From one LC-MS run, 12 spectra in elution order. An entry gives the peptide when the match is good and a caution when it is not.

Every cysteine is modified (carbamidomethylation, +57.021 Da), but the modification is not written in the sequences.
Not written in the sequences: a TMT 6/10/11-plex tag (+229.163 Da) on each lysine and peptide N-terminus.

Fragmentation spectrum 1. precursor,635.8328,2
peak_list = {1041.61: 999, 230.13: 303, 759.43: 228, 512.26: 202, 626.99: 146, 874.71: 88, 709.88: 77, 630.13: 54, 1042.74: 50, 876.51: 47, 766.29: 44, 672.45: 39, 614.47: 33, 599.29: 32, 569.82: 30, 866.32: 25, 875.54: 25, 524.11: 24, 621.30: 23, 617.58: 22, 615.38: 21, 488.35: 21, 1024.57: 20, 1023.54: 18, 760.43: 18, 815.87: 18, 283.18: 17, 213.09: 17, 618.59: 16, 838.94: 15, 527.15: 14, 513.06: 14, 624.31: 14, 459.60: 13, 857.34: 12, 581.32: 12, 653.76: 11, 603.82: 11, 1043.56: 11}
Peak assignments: y2 +PN (230.13) | y5 +PGQ (512.26) | y6 +S (599.29) | b5 (672.45) | b6 +S (759.43) | b9 +PGQ (1041.61) | y6-H2O (581.32) | b9-H2O (1023.54) | precursor-H2O^2 (626.99) | b6 13C (760.43) | b9 13C (1042.74)
Leading candidate: LGASNSPGQPN
Confidence in the match: moderate, 80%

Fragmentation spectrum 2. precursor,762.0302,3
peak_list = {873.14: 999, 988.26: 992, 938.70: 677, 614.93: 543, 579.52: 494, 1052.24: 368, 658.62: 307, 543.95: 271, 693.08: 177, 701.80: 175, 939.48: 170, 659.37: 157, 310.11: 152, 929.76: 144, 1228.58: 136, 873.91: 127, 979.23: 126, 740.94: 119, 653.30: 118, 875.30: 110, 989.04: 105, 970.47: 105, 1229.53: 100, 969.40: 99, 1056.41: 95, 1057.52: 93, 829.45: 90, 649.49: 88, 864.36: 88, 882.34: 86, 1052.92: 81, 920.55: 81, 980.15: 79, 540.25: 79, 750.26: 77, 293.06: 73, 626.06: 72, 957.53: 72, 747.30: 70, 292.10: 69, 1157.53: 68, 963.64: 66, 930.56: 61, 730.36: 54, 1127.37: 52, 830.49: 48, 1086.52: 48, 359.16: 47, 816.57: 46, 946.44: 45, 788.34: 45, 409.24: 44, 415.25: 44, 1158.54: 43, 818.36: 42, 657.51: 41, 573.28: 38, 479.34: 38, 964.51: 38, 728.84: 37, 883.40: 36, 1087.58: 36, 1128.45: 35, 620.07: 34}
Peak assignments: y2 +QY (310.11) | y3 +V (409.24) | y4 +M (540.25) | y5 +I (653.30) | y7 +DN (882.34) | y8 +S (969.40) | y9 +S (1056.41) | y10 +A (1127.37) | b5 (829.45) | b6 +Q (957.53) | b7 +E (1086.52) | b7^2 (543.95) | b8 +A (1157.53) | b8^2 (579.52) | b9 +A (1228.58) | b9^2 (614.93) | b10^2 +S (658.62) | b11^2 +S (701.80) | b13^2 +DN (816.57) | b14^2 +I (873.14) | b15^2 +M (938.70) | b16^2 +V (988.26) | b17^2 +Q (1052.24) | y2-H2O (292.10) | y2-NH3 (293.06) | b10-H2O^2 (649.49) | b11-H2O^2 (693.08) | b16-H2O^2 (979.23) | a4 (730.36) | b5 13C (830.49) | y7 13C (883.40) | b7 13C (1087.58) | y10 13C (1128.45) | b8 13C (1158.54) | b9 13C (1229.53)
Leading candidate: WVNEAQEAASSDNIMVQY
Confidence in the match: strong, 90%
Formula: C96[13C]4H151N24[15N]O34S | Calculated monoisotopic mass: 2283.0681 Da | Protein's organism: Homo sapiens

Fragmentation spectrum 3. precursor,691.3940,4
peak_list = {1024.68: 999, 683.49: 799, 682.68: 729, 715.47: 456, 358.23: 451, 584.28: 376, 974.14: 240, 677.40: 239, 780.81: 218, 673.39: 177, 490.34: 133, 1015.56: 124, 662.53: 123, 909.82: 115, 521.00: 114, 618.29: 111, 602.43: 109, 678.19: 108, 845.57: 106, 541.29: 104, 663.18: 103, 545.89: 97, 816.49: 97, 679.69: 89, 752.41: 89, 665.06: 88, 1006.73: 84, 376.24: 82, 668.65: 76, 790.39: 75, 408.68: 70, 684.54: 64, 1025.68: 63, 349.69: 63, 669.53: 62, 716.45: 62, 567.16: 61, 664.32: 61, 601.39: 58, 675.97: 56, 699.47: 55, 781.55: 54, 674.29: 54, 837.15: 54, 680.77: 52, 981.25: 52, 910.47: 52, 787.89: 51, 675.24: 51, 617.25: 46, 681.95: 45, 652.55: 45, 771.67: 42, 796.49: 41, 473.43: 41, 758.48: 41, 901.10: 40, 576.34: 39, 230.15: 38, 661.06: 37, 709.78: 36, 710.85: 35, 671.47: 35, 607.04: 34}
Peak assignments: y1 +K (376.24) | y2 +N (490.34) | y3 +Q (618.29) | y4 +P (715.47) | y5 +T (816.49) | y9^3 (521.00) | b4 (699.47) | b7^2 +YN(deam)L (545.89) | b12^2 (974.14) | b13^2 +T (1024.68) | y3-NH3 (601.39) | b13-H2O^2 (1015.56) | y1-H2O or y4^2 (358.23) | y9^2 or b9^2 (780.81) | b10^2 or b5-NH3 (845.57) | y4 13C (716.45)
Leading candidate: DQLIYN(deam)LLKEEQTPQNK
Confidence in the match: strong, 85%
Formula: C115[13C]12H207N26[15N]3O38 | Calculated monoisotopic mass: 2761.5470 Da | Protein's organism: Homo sapiens

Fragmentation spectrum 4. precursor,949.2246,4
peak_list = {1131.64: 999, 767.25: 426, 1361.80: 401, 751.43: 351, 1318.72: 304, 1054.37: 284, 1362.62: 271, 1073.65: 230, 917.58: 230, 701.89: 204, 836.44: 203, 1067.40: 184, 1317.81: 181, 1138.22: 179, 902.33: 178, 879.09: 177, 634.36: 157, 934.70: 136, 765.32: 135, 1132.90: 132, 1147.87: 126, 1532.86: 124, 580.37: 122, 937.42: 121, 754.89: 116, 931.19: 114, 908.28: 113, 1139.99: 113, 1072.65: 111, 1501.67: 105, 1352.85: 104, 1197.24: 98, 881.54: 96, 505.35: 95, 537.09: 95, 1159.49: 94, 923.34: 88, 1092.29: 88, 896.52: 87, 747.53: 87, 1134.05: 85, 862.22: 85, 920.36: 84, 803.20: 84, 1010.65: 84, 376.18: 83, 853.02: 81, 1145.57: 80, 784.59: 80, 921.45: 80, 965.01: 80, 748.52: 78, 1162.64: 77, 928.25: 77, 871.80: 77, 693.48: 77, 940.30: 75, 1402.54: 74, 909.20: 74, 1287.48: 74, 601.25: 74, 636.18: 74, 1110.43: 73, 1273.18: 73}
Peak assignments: y1 +K (376.18) | y2 +E (505.35) | y3 +E (634.36) | y4 +L (747.53) | y7 +PDI (1072.65) | y7^2 (537.09) | y8 +S (1159.49) | y8^2 (580.37) | y11 +PYL (1532.86) | y11^2 (767.25) | y15^2 (1067.40) | y16^3 +C (765.32) | b4 (784.59) | b9 (1402.54) | b10 +V (1501.67) | b10^2 (751.43) | b15^2 (1131.64) | b19^2 (1361.80) | y16-H2O^2 (1138.22) | b19-H2O^2 (1352.85)
Leading candidate: DIYYNN(deam)MEEVCGGEKPYLSPDILEEK
Confidence in the match: weak, 50%
Alternative assignments: DIYYN(deam)NMEEVCGGEKPYLSPDILEEK, weak, 45%
Localization is not certain.
Protein's organism: Homo sapiens

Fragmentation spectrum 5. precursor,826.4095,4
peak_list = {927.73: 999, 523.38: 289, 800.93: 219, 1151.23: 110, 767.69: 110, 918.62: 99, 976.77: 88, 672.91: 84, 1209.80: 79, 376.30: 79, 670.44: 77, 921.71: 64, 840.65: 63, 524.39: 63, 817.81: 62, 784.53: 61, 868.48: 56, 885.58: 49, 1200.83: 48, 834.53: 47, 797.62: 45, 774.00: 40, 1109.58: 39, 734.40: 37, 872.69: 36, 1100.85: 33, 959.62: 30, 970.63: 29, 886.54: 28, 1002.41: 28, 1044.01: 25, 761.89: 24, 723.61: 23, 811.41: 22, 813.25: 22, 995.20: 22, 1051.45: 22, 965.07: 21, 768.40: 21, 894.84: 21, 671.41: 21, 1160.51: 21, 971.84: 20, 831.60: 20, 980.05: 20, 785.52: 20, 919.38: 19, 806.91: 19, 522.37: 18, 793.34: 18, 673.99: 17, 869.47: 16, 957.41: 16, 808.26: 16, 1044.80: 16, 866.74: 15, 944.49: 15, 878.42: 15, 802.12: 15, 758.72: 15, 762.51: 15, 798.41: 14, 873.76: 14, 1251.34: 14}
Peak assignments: y1 +K (376.30) | y2 +F (523.38) | y3 +F (670.44) | y4 +N (784.53) | y5 +T (885.58) | y15^2 (980.05) | b7 (957.41) | b10^2 +CNL (672.91) | b14^2 (918.62) | b16^2 +PA (1002.41) | b18^2 +TL (1109.58) | b23^3 (927.73) | b17-H2O^2 (1044.01) | b19-H2O^2 (1151.23) | y2 13C (524.39) | y3 13C (671.41) | y4 13C (785.52) | y5 13C (886.54)
Leading candidate: TTS(ph)GDDACNLTSFRPATLTVTNFFK
Confidence in the match: moderate, 75%
Alternative assignments: TT(ph)SGDDACNLTSFRPATLTVTNFFK, very weak, 10%; T(ph)TSGDDACNLTSFRPATLTVTNFFK, very weak, 10%
Localization is not certain.
Protein's organism: Homo sapiens

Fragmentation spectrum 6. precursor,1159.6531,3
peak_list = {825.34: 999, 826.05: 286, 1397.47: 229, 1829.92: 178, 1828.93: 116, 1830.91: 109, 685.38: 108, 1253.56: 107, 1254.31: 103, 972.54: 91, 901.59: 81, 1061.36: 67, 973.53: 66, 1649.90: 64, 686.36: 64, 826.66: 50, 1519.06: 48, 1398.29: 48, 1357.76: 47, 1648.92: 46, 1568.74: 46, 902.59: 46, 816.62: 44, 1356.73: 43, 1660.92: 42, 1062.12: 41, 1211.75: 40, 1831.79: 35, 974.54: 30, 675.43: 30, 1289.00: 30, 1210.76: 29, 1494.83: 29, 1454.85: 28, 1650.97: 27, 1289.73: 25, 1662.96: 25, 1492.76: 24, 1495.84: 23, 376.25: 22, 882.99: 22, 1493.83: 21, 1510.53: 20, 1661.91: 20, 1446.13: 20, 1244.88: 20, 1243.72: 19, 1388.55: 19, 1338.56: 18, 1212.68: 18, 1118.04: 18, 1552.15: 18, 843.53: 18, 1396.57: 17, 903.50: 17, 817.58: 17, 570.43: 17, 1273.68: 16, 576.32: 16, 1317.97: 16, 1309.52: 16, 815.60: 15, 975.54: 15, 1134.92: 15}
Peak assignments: y1 +K (376.25) | y4 +VSI (675.43) | y6 +PE (901.59) | y9 +PLV (1210.76) | y13 (1648.92) | y14^2 +D (882.99) | y17^2 +PFL (1061.36) | y21^2 (1253.56) | b4 (685.38) | b7 +GTE (972.54) | b11 (1356.73) | b15 (1828.93) | b26^2 (1494.83) | y13^2 or b6-H2O (825.34) | b4 13C (686.36) | y6 13C (902.59) | b7 13C (973.53)
Leading candidate: LVQN(deam)GTEPSSLPFLDPNARPLVPEVSIK
Confidence in the match: strong, 95%
Formula: C152[13C]8H260N36[15N]2O47 | Calculated monoisotopic mass: 3475.9332 Da | Protein's organism: Homo sapiens

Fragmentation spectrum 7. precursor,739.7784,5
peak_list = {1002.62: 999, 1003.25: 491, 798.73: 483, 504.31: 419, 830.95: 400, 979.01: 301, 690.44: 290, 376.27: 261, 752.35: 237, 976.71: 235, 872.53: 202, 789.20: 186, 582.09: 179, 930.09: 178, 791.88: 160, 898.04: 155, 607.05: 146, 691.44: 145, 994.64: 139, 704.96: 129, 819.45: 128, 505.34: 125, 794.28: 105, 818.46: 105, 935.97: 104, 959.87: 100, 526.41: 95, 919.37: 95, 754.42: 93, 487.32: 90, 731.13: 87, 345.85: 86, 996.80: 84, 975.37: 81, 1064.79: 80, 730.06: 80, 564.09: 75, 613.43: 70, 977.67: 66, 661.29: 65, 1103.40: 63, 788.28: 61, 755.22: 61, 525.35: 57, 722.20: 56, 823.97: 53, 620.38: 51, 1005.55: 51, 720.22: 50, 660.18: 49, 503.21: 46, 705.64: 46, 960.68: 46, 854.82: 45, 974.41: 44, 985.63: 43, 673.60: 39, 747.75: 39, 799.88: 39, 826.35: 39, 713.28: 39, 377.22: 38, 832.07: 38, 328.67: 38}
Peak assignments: y1 +K (376.27) | y2 +Q (504.31) | y3 +W (690.44) | y3^2 (345.85) | y5 +GA (818.46) | y11^2 (823.97) | y12^2 +P (872.53) | y13^2 +D (930.09) | y14^2 +E (994.64) | b5^2 (525.35) | b6^2 +Y (607.05) | b8^2 +PV (704.96) | b9^2 +V (754.42) | b12^2 +SIE (919.37) | b13^2 +D (976.71) | y2-NH3 (487.32) | y1 13C (377.22) | y2 13C (505.34) | y3 13C (691.44)
Leading candidate: SFIKDYPVVSIEDPFDQDDWGAWQK with a sodium ion in place of a proton (+21.982 Da) (unlocalised)
Confidence in the match: strong, 90%
Protein's organism: Homo sapiens

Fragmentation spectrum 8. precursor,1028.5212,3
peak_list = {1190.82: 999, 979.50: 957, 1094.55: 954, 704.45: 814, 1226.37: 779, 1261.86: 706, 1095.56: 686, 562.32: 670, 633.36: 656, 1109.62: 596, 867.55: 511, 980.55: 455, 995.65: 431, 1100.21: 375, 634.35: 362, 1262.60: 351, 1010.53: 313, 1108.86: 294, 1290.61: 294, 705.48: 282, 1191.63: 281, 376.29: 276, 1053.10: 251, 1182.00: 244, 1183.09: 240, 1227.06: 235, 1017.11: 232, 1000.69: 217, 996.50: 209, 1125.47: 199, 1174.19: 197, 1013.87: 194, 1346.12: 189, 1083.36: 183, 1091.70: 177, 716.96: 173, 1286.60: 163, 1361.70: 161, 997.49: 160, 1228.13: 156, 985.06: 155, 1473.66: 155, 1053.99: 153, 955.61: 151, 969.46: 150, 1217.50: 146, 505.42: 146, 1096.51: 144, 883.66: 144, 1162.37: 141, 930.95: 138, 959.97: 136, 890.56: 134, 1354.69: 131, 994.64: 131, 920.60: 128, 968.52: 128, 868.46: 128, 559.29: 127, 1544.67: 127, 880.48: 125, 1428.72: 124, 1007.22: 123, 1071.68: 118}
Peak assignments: y1 +K (376.29) | y2 +E (505.42) | y3 +G (562.32) | y4 +A (633.36) | y5 +A (704.45) | y6 +Y (867.55) | y7 +L (980.55) | y8 +D (1095.56) | y17^2 (995.65) | b3 +DDV (559.29) | b6 +SSF (880.48) | b7 +V (979.50) | b8 +D (1094.55) | b11 +PGL (1361.70) | b12^2 +A (716.96) | b16^2 (930.95) | b20^2 (1190.82) | b21^2 +A (1226.37) | b22^2 +A (1261.86) | b23^2 +G (1290.61) | b24^2 +E (1354.69) | b19-H2O^2 (1100.21) | y4 13C (634.35) | y5 13C (705.48) | y6 13C (868.46) | y8 13C (1096.51)
Leading candidate: DDVSSFVDPGLALQ(deam)DAQDLYAAGEK
Confidence in the match: moderate, 80%
Alternative assignments: DDVSSFVDPGLALQDAQ(deam)DLYAAGEK, very weak, 15%
Localization is not certain.
Protein's organism: Homo sapiens

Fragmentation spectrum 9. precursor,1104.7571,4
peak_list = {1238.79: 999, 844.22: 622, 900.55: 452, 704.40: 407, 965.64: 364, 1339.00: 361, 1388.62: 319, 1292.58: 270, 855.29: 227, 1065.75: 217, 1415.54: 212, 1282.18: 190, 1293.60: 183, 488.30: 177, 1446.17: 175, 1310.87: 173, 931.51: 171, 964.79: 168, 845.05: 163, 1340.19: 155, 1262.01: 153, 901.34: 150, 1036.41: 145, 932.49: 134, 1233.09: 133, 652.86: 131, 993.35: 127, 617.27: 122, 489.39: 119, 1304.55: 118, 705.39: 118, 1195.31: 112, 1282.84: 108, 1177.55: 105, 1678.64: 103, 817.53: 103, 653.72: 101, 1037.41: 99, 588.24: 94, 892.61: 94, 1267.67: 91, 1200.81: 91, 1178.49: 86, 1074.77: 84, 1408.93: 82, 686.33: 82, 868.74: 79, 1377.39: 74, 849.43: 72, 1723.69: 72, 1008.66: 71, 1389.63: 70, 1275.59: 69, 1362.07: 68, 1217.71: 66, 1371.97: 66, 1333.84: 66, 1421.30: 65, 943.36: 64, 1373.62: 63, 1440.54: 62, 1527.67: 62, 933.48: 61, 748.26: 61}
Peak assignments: y4 (488.30) | y5 +E (617.27) | y6 +S (704.40) | y7 +L (817.53) | y8 +N (931.51) | y10 +DM (1177.55) | y11 +D (1292.58) | y24^2 (1415.54) | b10 (1304.55) | b10^2 (652.86) | b14^2 (844.22) | b15^2 +I (900.55) | b16^2 +E (964.79) | b17^2 +S (1008.66) | b18^2 +N (1065.75) | b20^2 +W(kyn)N (1217.71) | b21^2 +E (1282.18) | b22^2 +I (1339.00) | b23^2 +V (1388.62) | y6-H2O (686.33) | y11-NH3 (1275.59) | a11 (1373.62) | b3 or b9^2 (588.24) | y6 13C (705.39) | y10 13C (1178.49) | y11 13C (1293.60)
Leading candidate: SRDNGPDGM(ox)EPEGVIESNW(kyn)NEIVDSFDDMNLSESLLR
Confidence in the match: moderate, 80%
Alternative assignments: SRDNGP(ox)DGMEPEGVIESNW(kyn)NEIVDSFDDMNLSESLLR, very weak, 5%
Localization is not certain.
Protein's organism: Homo sapiens

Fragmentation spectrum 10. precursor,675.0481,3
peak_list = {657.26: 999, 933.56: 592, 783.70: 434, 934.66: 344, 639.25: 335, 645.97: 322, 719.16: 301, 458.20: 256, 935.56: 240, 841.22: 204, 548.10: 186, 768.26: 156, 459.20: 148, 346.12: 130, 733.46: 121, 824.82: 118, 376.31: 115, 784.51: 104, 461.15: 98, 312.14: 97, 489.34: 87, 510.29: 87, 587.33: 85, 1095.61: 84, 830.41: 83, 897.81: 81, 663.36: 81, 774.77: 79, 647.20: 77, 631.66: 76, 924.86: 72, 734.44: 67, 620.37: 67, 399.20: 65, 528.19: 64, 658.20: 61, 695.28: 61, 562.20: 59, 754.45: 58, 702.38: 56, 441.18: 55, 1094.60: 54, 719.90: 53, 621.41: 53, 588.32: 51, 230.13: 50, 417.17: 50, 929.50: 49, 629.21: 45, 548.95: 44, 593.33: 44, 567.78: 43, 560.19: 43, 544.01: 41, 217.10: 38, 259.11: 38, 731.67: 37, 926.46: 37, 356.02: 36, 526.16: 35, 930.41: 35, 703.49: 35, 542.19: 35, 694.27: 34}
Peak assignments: y1 +K (376.31) | y2 +I (489.34) | y3 +M (620.37) | y4 +I (733.46) | y7 +PLE(na) (1094.60) | y7^2 (548.10) | y10^2 +GWV (719.16) | y11^2 +E (783.70) | y12^2 +D (841.22) | b2 +LD (458.20) | b3 +E (587.33) | b5 +GW (830.41) | b6 +V (929.50) | b9^2 +PLE(na) (645.97) | b10^2 +I (702.38) | b11^2 +M (768.26) | b12^2 +I (824.82) | y4 13C (734.44) | b6 13C (930.41)
Leading candidate: LDEGWVPLEIMIK with a sodium ion in place of a proton (+21.982 Da) (unlocalised)
Confidence in the match: strong, 90%
Protein's organism: Homo sapiens

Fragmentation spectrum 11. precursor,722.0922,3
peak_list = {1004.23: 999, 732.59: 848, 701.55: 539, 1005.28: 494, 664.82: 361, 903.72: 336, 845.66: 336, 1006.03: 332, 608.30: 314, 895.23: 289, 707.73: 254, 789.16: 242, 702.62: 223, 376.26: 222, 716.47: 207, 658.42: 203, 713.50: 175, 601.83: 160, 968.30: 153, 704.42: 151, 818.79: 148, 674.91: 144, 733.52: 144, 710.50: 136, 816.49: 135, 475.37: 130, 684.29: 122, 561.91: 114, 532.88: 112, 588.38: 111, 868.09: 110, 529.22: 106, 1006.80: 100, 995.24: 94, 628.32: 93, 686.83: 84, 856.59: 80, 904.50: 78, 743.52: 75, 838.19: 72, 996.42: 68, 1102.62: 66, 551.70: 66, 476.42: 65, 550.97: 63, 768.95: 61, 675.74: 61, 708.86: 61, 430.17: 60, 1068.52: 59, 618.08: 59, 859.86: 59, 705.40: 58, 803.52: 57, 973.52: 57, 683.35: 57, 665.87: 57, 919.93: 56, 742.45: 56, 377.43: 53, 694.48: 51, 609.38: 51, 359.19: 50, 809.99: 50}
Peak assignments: no ion series assigned
Leading candidate: not identified

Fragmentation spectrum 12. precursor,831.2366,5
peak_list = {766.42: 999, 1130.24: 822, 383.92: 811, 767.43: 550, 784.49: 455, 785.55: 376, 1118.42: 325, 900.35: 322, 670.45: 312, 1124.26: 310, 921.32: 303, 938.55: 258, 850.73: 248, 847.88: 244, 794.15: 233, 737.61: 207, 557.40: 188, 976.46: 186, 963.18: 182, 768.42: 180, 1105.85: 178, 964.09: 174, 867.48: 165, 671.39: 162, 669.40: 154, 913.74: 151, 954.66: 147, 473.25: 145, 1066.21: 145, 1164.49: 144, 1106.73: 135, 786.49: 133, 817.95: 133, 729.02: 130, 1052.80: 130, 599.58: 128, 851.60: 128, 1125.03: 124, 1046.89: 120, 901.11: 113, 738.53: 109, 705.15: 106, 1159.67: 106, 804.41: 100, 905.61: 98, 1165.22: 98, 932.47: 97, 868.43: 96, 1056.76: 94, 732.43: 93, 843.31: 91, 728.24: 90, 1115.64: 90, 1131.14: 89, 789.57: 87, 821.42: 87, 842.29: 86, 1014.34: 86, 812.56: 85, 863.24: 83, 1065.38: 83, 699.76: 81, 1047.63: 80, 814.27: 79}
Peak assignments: y4 (473.25) | y6 +PV (669.40) | y7 +P (766.42) | y7^2 (383.92) | y8 +T (867.48) | y18^2 (963.18) | b3 +TLI (557.40) | b4 +L (670.45) | b5 +N (784.49) | b4 13C (671.39) | y7 13C (767.43) | y8 13C (868.43)
Leading candidate: TLILNPDNSFEILVDQSVVNSGNLLNDMTPPVNPSR
Confidence in the match: strong, 90%
Formula: C178[13C]4H296N47[15N]O60S | Calculated monoisotopic mass: 4151.1412 Da | Protein's organism: Homo sapiens

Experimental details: Organism of origin: Homo sapiens. The sample: fraction: 18. For digestion, trypsin was used. Fragmentation was carried out by CID, with Orbitrap Fusion Lumos as the instrument. Low-resolution MS/MS; allow 0.5 m/z on fragment masses.